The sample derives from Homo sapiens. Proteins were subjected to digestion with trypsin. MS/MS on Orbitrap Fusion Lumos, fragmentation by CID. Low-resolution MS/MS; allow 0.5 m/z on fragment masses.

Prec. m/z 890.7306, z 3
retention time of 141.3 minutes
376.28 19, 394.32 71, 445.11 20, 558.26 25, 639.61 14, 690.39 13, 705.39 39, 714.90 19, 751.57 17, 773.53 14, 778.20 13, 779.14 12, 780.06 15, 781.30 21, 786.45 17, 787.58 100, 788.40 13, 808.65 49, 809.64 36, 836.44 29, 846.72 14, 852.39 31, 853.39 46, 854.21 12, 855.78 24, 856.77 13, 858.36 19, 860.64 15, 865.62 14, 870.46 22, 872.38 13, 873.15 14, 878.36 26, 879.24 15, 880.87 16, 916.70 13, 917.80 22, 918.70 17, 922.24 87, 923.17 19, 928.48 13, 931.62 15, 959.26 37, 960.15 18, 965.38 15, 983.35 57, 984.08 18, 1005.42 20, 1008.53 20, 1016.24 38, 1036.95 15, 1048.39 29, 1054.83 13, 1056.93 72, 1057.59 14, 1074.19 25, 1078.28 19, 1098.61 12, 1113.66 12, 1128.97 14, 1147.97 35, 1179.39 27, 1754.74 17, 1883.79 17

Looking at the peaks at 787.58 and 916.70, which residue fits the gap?
Here the gap is 129.12, a match for glutamate (E) with its residue mass of 129.04.

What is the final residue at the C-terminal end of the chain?
Lysine, written K.

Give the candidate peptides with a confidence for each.
  (ac)-ADTDLFMEC(cam)EEEELEPWQK(tmt)	0.99

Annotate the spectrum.
376.28 = y1, 690.39 = y3, 787.58 = y4, 394.32 = y4²⁺, 916.70 = y5, 773.53 = y10²⁺, 853.39 = y11²⁺, 917.80 = y12²⁺, 983.35 = y13²⁺, 1056.93 = y14²⁺, 1113.66 = y15²⁺, 445.11 = b4, 558.26 = b5, 705.39 = b6, 836.44 = b7, 965.38 = b8, 1754.74 = b14, 1883.79 = b15, 1147.97 = b18²⁺, 788.40 = y4 M+1

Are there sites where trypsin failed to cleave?
Zero missed sites.

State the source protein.
Pogo transposable element with ZNF domain (POGZ, Q7Z3K3), residues 2 to 20.

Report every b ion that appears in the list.
b4, b5, b6, b7, b8, b14, b15 and b18.